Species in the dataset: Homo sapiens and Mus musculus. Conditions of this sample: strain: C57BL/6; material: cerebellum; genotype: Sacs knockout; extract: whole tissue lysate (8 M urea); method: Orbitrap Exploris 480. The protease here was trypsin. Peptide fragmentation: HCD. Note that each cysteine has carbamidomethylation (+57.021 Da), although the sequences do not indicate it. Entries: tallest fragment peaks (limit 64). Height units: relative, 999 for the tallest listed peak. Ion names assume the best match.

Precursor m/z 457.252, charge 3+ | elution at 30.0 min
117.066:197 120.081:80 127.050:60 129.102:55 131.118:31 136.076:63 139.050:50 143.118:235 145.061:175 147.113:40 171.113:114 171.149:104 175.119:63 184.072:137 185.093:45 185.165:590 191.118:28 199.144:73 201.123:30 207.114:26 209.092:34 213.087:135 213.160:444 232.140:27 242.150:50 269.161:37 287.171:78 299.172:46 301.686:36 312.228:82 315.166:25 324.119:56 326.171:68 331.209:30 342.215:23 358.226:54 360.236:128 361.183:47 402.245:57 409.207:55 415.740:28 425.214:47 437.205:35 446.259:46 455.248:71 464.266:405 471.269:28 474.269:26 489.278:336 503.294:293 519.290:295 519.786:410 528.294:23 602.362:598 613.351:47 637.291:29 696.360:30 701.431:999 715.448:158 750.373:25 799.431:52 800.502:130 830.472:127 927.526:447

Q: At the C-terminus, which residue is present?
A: The residue is lysine (K).

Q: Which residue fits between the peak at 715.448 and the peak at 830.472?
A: Observed difference: 115.024. Matching residue: aspartate (D). Residue mass: 115.027.

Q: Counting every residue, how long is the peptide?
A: The peptide has 13 residues.

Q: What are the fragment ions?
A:
mz,ion
147.113,y1+ +K
360.236,y3+ +GR
489.278,y4+ +E
602.362,y5+ +I
301.686,y5++
715.448,y6+ +L
358.226,y6++
830.472,y7+ +D
415.740,y7++
927.526,y8+ +P
464.266,y8++
528.294,y9++ +Q
613.351,y11++ +GL
145.061,b2+ +GS
315.166,b4+ +GL
129.102,y1-H2O+
471.269,y4-H2O+
519.290,y9-H2O++
519.786,y9-NH3++
127.050,b2-H2O+
184.072,b3-H2O+
425.214,b5-H2O+
637.291,b7-H2O+
750.373,b8-H2O+
117.066,a2+
287.171,a4+
143.118,int GL-CO
171.113,int GL
185.093,int PD-CO
213.087,int PD
242.150,int LQ
299.172,int GLQ
326.171,int PDL

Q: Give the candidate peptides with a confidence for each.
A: GSGLQPDLIEGRK, probability 0.99

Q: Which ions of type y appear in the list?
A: y1, y3, y4, y5, y6, y7, y8, y9 and y11.